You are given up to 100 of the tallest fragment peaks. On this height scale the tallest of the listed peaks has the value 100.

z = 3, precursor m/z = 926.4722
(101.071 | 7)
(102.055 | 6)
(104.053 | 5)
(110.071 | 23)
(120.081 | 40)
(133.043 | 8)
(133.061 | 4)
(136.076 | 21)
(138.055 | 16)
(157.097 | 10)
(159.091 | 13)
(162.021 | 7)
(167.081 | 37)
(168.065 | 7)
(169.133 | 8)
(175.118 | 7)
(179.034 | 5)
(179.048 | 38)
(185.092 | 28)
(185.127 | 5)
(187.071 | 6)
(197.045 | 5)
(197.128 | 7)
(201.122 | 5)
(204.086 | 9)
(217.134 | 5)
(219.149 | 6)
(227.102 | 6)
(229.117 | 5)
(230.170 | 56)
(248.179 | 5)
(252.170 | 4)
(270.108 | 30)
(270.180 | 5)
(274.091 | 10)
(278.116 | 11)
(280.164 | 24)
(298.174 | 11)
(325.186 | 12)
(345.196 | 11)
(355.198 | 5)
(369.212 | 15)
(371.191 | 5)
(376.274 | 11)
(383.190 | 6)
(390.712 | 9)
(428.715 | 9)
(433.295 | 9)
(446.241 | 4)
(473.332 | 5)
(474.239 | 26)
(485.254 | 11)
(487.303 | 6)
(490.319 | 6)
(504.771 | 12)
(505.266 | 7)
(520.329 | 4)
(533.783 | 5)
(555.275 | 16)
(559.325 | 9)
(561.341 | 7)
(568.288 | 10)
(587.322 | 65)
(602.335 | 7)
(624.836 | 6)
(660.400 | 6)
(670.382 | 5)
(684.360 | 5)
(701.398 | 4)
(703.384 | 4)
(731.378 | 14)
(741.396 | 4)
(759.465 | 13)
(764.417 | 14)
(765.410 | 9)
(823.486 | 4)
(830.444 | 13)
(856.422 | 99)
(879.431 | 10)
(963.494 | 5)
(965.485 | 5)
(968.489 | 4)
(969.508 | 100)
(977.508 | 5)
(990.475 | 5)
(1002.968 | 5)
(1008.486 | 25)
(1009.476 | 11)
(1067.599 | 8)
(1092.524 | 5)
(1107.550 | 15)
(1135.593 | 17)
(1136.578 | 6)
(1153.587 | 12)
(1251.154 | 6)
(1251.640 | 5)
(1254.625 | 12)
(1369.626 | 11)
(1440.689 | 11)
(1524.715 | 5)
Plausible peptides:
1) [+229.1629]-DELPGDLPSLAADFVEDK[+229.1629]EVC[+57.0215] (confidence 0.99)
Molecular formula: C116[13C]8H195N25[15N]2O42S; Calculated mass: 2776.3883 Da; Share of listed intensity explained: 63%; Bond coverage: 14 of 20; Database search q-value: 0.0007; Order taken from the database: P4-G5, P8-S9, L10-A11, A12-D13, E16-D17, K18-E19
Peaks accounted for: 179.048 [y1], 278.116 [y2], 764.417 [y4], 1008.486 [y6], 1107.550 [y7], 1254.625 [y8], 1440.689 [y10], 345.196 [b1], 474.239 [b2], 587.322 [b3], 741.396 [b5], 856.422 [b6], 969.508 [b7], 1153.587 [b9], 990.475 [y6-H2O], 446.241 [a2], 559.325 [a3], 157.097 [internal-PS-CO], 167.081 [internal-PS-H2O], 185.092 [internal-PS], 185.127 [internal-LA], 187.071 [internal-AD], 201.122 [internal-SL], 229.117 [internal-DL], 270.108 [internal-PGD], 280.164 [internal-LPS-H2O], 298.174 [internal-LPS], 369.212 [internal-PSLA], 371.191 [internal-LAAD], 383.190 [internal-LPGD], 487.303 [internal-K[+229.1629]E], 555.275 [internal-PSLAAD], 602.335 [internal-EDK[+229.1629]], 701.398 [internal-VEDK[+229.1629]], 731.378 [internal-EDK[+229.1629]E], 102.055 [imm. E], 120.081 [imm. F], 133.043 [imm. C(cam)], 230.170 [intact tag]

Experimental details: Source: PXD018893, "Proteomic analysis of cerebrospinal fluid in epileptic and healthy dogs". Organism: Canis lupus familiaris. The protease used was trypsin. Instrument | Q Exactive Plus.